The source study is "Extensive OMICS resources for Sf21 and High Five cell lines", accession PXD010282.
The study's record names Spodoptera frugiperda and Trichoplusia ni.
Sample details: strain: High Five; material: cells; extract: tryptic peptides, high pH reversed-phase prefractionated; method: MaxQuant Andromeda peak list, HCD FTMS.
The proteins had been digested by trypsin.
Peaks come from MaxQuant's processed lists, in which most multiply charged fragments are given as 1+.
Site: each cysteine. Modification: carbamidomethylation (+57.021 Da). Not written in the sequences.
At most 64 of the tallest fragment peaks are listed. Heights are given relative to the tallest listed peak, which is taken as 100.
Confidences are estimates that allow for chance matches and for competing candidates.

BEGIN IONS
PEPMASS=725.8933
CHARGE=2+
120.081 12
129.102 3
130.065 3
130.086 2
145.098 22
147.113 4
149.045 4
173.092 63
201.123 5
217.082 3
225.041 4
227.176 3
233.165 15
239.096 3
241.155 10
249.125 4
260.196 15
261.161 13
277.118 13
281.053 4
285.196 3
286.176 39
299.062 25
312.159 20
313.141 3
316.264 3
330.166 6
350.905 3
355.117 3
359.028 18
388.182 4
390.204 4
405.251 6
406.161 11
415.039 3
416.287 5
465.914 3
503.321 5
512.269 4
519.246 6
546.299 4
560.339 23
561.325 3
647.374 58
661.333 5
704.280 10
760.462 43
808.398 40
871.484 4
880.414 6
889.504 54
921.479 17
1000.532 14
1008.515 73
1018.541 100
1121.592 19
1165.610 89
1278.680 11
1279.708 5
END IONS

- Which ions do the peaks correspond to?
  147.113 = y1 +K | 260.196 = y2 +L | 416.287 = y4 +GV | 503.321 = y5 +S | 560.339 = y6 +G | 647.374 = y7 +S | 760.462 = y8 +I | 889.504 = y9 +E | 1018.541 = y10 +E | 1165.610 = y11 +F | 1278.680 = y12 +L | 173.092 = b2 +TA | 286.176 = b3 +L | 129.102 = y1-18 | 130.086 = y1-17 | 871.484 = y9-18 | 1000.532 = y10-18 | 145.098 = a2 | 201.123 = internal-IS | 233.165 = internal-LF-28 | 249.125 = internal-FE-28 | 261.161 = internal-LF | 277.118 = internal-FE | 330.166 = internal-EIS | 390.204 = internal-LFE | 406.161 = internal-FEE | 519.246 = internal-LFEE | 120.081 = Imm-F

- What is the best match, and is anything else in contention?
  TALFEEISGSGVLK
Reliability: high

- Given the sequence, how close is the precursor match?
  Using the theoretical m/z of 725.8930, one obtains an error of +0.4 ppm.

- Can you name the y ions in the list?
  y1, y2, y4, y5, y6, y7, y8, y9, y10, y11 and y12.

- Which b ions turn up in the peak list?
  b2 and b3.

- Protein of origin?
  Structural maintenance of chromosomes protein (LOC118268960, A0A2H1WK95, Spodoptera frugiperda), residues 153 to 166; number of other genes with the same peptide: 1.